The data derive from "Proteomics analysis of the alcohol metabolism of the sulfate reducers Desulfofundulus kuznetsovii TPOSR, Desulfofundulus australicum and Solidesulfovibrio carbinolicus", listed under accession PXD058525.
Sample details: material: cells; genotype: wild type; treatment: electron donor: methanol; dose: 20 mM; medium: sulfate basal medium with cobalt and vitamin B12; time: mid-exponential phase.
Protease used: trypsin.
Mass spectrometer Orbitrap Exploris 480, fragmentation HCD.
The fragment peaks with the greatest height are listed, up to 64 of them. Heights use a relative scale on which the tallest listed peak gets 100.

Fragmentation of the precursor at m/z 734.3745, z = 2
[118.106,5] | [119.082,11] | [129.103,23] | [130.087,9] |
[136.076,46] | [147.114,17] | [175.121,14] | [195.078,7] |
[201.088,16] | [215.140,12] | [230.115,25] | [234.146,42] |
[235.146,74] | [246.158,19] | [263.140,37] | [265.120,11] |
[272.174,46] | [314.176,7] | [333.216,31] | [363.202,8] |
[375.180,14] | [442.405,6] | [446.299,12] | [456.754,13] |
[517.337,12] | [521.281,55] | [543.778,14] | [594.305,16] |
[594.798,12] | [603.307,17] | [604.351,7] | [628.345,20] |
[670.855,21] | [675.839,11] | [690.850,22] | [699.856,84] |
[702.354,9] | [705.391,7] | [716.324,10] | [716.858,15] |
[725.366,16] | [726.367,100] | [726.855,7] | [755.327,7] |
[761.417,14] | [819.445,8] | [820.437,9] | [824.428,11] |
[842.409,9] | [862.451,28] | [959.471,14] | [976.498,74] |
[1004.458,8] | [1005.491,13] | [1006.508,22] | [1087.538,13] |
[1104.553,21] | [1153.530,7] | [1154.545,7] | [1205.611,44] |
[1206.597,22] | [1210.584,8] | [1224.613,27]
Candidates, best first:
* VYTQNTDEAIVSK, probability 0.99
Modifications: none
Molecular formula: C63H102N16O24
Calculated mass: 1466.7253 Da
Precursor error: +6.2 ppm
Intensity explained: 49%
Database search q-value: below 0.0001
Source protein: DNA methylase (C3Y92_05970, A0A4V0YQM4)
Position in protein: 542-554
Assignments:
[118.106,5] (?) | [119.082,11] (?) | [129.103,23] (y1-H2O) | [130.087,9] (y1-NH3) |
[136.076,46] (imm. Y) | [147.114,17] (y1) | [175.121,14] (?) | [195.078,7] (?) |
[201.088,16] (int(EA)) | [215.140,12] (?) | [230.115,25] (int(TQ)) | [234.146,42] (y2) |
[235.146,74] (a2) | [246.158,19] (?) | [263.140,37] (b2) | [265.120,11] (int(YT)) |
[272.174,46] (?) | [314.176,7] (?) | [333.216,31] (y3) | [363.202,8] (?) |
[375.180,14] (?) | [442.405,6] (?) | [446.299,12] (y4) | [456.754,13] (?) |
[517.337,12] (y5) | [521.281,55] (?) | [543.778,14] (y10-H2O++) | [594.305,16] (y11-H2O++) |
[594.798,12] (y11-NH3++) | [603.307,17] (y11++) | [604.351,7] (?) | [628.345,20] (?) |
[670.855,21] (?) | [675.839,11] (y12-H2O++) | [690.850,22] (?) | [699.856,84] (?) |
[702.354,9] (?) | [705.391,7] (?) | [716.324,10] (?) | [716.858,15] (?) |
[725.366,16] (p-H2O++) | [726.367,100] (?) | [726.855,7] (?) | [755.327,7] (?) |
[761.417,14] (y7) | [819.445,8] (?) | [820.437,9] (?) | [824.428,11] (?) |
[842.409,9] (?) | [862.451,28] (y8) | [959.471,14] (y9-NH3) | [976.498,74] (y9) |
[1004.458,8] (?) | [1005.491,13] (?) | [1006.508,22] (?) | [1087.538,13] (y10-NH3) |
[1104.553,21] (y10) | [1153.530,7] (?) | [1154.545,7] (?) | [1205.611,44] (y11) |
[1206.597,22] (?) | [1210.584,8] (?) | [1224.613,27] (?)